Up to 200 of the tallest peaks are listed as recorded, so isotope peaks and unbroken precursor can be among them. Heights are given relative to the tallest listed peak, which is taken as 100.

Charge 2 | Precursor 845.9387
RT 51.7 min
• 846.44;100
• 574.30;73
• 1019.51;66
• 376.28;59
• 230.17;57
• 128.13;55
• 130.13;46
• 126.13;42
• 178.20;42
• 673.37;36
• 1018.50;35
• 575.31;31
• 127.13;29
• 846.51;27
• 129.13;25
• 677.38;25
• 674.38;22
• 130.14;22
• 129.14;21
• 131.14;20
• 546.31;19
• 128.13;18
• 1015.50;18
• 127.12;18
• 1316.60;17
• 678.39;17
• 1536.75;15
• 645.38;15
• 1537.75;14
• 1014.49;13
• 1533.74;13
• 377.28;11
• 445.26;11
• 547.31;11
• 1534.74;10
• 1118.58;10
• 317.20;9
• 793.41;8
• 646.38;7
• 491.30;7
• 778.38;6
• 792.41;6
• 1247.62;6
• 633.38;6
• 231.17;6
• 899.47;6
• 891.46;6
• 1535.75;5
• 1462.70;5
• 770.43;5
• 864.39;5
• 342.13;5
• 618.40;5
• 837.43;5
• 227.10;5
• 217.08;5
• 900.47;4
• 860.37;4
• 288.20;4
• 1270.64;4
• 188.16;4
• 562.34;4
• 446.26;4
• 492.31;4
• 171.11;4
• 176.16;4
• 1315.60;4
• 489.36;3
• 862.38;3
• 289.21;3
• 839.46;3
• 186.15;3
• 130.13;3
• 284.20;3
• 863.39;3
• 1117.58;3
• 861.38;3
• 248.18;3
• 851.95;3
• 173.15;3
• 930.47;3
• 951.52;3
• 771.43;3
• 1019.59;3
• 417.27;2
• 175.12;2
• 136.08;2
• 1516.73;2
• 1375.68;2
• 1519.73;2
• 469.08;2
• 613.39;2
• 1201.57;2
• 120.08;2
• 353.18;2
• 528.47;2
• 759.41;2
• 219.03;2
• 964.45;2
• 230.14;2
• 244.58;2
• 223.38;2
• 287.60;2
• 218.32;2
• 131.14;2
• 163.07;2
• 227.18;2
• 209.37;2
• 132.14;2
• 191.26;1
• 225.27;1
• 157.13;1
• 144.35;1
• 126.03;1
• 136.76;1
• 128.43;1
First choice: (tmt)-SQEVPEDWDK(tmt)
Probability correct: 99%
Competing matches: none in contention
PTMs: a TMT 6/10/11-plex tag on the N-terminus and a TMT 6/10/11-plex tag on K10
Chemical formula: C69[13C]8H117N15[15N]2O25
Monoisotopic mass: 1689.8616 Da
Mass error: +0.8 ppm
Bond coverage: 9 of 9
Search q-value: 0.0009
Protein match: Protein disulfide-isomerase (P4hb, P09103)
Precursor neutral mass: 1689.863 Da
Termini: one end was not made by the enzyme
Order not fixed by the main ion series: none
Identified fragments: 126.13 [reporter], 127.12 [reporter], 127.13 [reporter], 128.13 [reporter], 128.13 [reporter], 129.13 [reporter], 129.14 [reporter], 130.13 [reporter], 130.13 [reporter], 130.14 [reporter], 131.14 [reporter], 131.14 [reporter], 132.14 [reporter 13C], 227.10 [int(PE)], 230.17 [intact tag], 231.17 [intact tag 13C], 317.20 [b1], 342.13 [int(PED)], 376.28 [y1], 377.28 [y1 13C], 417.27 [a2], 445.26 [b2], 446.26 [b2 13C], 491.30 [y2], 492.31 [y2 13C], 546.31 [a3], 547.31 [a3 13C], 574.30 [b3], 575.31 [b3 13C], 645.38 [a4], 646.38 [a4 13C], 673.37 [b4], 674.38 [b4 13C], 677.38 [y3], 678.39 [y3 13C], 770.43 [b5], 771.43 [b5 13C], 792.41 [y4], 899.47 [b6], 900.47 [b6 13C], 1014.49 [b7], 1018.50 [y6], 1117.58 [y7], 1315.60 [b9]

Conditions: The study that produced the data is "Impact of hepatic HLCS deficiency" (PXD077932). Organism: Mus musculus. Sample conditions: run type: fraction series; material: liver; genotype: Hlcs floxed; time: 24 h fasted; tmt mix: eGFP-injected control and iCre-injected Hlcs liver knockout; fraction: 23. The digestion used trypsin. Measured on Orbitrap Fusion Lumos (HCD).